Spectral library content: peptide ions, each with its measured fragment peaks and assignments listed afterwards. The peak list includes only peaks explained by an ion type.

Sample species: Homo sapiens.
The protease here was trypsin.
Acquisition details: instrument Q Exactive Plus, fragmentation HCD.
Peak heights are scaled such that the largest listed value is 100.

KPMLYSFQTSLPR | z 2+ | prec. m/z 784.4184
101.071 21 imm Q
120.081 100 imm F
136.076 80 imm Y
173.128 15 internal-SL-CO
175.119 49 y1
183.112 12 internal-SL-H2O
201.105 30 internal-PM-CO
201.124 23 internal-SL
226.155 42 b2
229.100 51 internal-PM
255.144 16 y2-NH3
272.172 29 y2
339.184 42 b3-H2O
342.184 43 internal-PML
470.279 20 b4
701.391 18 y6
720.372 14 b6
775.416 36 prec-H2O 2+
775.909 47 prec-NH3 2+
848.457 28 y7
935.494 82 y8
1098.554 91 y9
1211.649 69 y10
1342.683 65 y11
1439.726 57 y12
Conf.: 99%

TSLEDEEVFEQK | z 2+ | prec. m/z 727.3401
101.071 12 imm Q
102.055 15 imm E
120.081 29 imm F
129.102 64 y1-H2O
130.086 20 y1-NH3
147.113 47 y1
161.092 71 a2
171.076 30 b2-H2O
173.128 49 internal-SL-CO
189.087 74 b2
201.123 31 internal-SL
215.139 42 internal-LE-CO
243.133 45 internal-LE
245.076 24 internal-ED
257.161 24 y2-H2O
258.144 56 y2-NH3
275.171 54 y2
277.118 24 internal-FE
284.160 79 b3-H2O
302.171 14 b3
358.161 26 internal-LED
374.119 31 internal-EDE
386.203 56 y3-H2O
404.215 34 y3
405.175 13 internal-FEQ
473.185 21 internal-DEEV
503.161 15 internal-EDEE
551.282 100 y4
650.349 51 y5
779.393 38 y6
908.436 34 y7
1023.461 88 y8
1134.496 22 y9-H2O
1152.506 72 y9
1265.593 24 y10
Conf.: 99%

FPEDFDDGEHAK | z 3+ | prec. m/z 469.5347
102.055 13 imm E
110.071 33 imm H
120.081 100 imm F
129.102 44 y1-H2O
130.086 21 y1-NH3
147.113 27 y1
187.071 4 internal-GE
199.107 12 internal-PE-CO
201.123 9 y2-NH3
209.105 5 internal-HA
217.081 3 internal-ED-CO
217.132 6 a2
218.151 11 y2
227.101 9 internal-PE
245.077 4 internal-ED
245.128 3 b2
271.142 6 y5 2+
324.129 7 internal-GEH
342.129 12 internal-PED
355.208 8 y3
489.197 9 b4
541.273 12 y5
604.222 4 internal-PEDFD
656.297 10 y6
771.326 7 y7
918.390 3 y8
1033.425 6 y9
Conf.: 99%